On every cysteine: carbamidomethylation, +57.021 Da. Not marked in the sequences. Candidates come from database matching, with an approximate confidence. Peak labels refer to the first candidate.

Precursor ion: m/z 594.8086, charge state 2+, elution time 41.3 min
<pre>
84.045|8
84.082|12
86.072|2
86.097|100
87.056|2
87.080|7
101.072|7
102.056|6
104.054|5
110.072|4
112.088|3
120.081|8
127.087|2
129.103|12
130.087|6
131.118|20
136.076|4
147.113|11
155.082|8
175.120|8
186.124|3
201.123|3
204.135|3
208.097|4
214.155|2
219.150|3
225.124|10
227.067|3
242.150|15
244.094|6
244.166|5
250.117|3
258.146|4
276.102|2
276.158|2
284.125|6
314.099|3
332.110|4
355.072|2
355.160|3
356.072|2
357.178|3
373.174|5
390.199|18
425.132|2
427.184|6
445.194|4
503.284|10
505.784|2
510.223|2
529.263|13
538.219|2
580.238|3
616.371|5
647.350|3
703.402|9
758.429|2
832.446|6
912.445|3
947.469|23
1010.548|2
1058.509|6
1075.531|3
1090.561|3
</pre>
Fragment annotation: E-18 immonium = 84.045, K-17 immonium = 84.082, L/I immonium = 86.097, N immonium = 87.056, Q immonium = 101.072, E immonium = 102.056, y1-18 = 129.103, y1-17 = 130.087, y1 = 147.113, int(SL) = 201.123, a2 = 214.155, b2-17 = 225.124, b2 = 242.150, int(QD) = 244.094, y2-18 = 258.146, y2 = 276.158, int(DES-18) = 314.099, int(DES) = 332.110, b3 = 357.178, y3-17 = 373.174, y3 = 390.199, int(DESL) = 445.194, y4 = 503.284, y9-18(2+) = 529.263, y5 = 616.371, y6 = 703.402, y7 = 832.446, y8 = 947.469, y9-17 = 1058.509, y9 = 1075.531
Match: IQDESLINEK
Chance of being right: 0.99
Calculated mass: 1187.6034 Da | Intensity explained: 69% | Cleavages seen: 9 of 9 | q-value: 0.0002 | Source protein: Serine/threonine-protein phosphatase 6 regulatory ankyrin repeat subunit B (ANKRD44, Q8N8A2) | Protein positions: 929-938 | Organism: Homo sapiens | Precursor neutral mass: 1187.603 Da | Residues the ladder does not order: none

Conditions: Organism of origin: Homo sapiens. The study maps proteins released by human myeloid cells undergoing TNF-induced apoptosis or necroptosis using label-free proteomics in time-course experiments. These runs are total proteomes of cells treated with vehicle, a caspase inhibitor, or TNF plus a SMAC mimetic for 1 to 7 hours. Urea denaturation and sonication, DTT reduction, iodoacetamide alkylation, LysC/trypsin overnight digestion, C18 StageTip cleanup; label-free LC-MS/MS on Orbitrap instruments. Conditions of this sample: time: 7 h; method: label-free. Proteins were proteolysed with trypsin. The fragmentation method was HCD.